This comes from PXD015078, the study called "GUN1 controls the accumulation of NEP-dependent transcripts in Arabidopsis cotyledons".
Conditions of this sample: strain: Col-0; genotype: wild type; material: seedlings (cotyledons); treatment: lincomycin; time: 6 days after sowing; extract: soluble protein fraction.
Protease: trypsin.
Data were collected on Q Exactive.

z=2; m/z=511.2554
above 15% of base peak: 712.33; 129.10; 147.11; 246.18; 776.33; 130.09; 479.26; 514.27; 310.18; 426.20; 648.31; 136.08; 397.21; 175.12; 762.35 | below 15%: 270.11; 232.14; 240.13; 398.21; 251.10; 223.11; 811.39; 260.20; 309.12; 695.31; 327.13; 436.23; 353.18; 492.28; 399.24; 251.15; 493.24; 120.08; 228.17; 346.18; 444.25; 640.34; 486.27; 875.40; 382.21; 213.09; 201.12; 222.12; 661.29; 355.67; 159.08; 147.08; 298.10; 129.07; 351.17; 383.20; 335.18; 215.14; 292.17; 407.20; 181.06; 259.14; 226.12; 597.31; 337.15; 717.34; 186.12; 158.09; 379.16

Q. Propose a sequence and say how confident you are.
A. RLEDM(+15.99)DVK 99%

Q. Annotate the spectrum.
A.
| m/z | ion |
|---|---|
| 147.11 | y1 +K |
| 246.18 | y2 +V |
| 399.24 | b3 +RLE |
| 514.27 | b4 +D |
| 661.29 | b5 +M(+15.99) |
| 776.33 | b6 +D |
| 875.40 | b7 +V |
| 129.10 | y1-H2O |
| 130.09 | y1-NH3 |
| 228.17 | y2-H2O |
| 444.25 | y4-CH4SO |
| 382.21 | b3-NH3 |
| 597.31 | b5-CH4SO |
| 712.33 | b6-CH4SO |
| 811.39 | b7-CH4SO |
| 486.27 | a4 |
| 479.26 | prec-CH4SO++ |

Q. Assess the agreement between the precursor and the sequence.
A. The theoretical value, m/z 511.2528, yields a relative error of +5.1 ppm.

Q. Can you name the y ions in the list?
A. y1 and y2.

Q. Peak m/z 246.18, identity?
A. The ion observed at m/z 246.18 is y2. It represents the last 2 residues (VK), charge 1+.